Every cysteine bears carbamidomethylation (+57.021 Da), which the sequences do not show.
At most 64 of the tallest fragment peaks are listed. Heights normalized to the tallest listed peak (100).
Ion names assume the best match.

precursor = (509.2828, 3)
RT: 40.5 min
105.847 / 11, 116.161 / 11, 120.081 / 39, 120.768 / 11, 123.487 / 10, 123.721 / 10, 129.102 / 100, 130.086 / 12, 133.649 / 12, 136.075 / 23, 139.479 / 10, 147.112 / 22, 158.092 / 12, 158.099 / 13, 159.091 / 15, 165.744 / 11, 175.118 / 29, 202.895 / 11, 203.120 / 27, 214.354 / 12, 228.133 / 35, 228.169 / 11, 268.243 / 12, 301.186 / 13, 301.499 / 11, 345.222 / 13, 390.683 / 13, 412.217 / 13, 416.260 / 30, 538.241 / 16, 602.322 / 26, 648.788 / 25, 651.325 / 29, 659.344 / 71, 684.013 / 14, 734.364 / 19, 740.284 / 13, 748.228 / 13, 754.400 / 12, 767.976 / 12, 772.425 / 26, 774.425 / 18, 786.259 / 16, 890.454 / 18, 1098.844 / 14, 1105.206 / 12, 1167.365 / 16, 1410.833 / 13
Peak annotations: 175.118 y1 +R | 345.222 y3 +LG | 416.260 y4 +A | 602.322 y6 +GE | 659.344 y7 +G | 772.425 y8 +I | 228.133 b2 +VQ | 754.400 b7 | 158.092 y1-NH3 | 301.186 a3
Putative IDs:
* VQTKAPEIGGEALGR | 0.99
Modified residues: none
Formula: C65H112N20O22
Calculated monoisotopic mass: 1524.8260 Da
Precursor mass error: +0.4 ppm
Organism: Sparus aurata
Neutral mass: 1524.827 Da

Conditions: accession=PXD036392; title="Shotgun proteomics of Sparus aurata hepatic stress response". The biological source of the sample is Sparus aurata. Label-free shotgun proteomics of gilthead seabream liver to characterise the hepatic stress response. Three separate trials (overcrowding, repeated net handling with air exposure, and hypoxia) each compared a control group with a challenged group in triplicate tanks, with two fish sampled per tank. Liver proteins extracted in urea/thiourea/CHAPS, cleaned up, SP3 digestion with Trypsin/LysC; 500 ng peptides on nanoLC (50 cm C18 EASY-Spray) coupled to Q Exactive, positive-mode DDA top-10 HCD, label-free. Recorded for this sample: material: liver; trial: overcrowding; time: 54 days. The enzyme used for digestion was trypsin. Recorded on Q Exactive.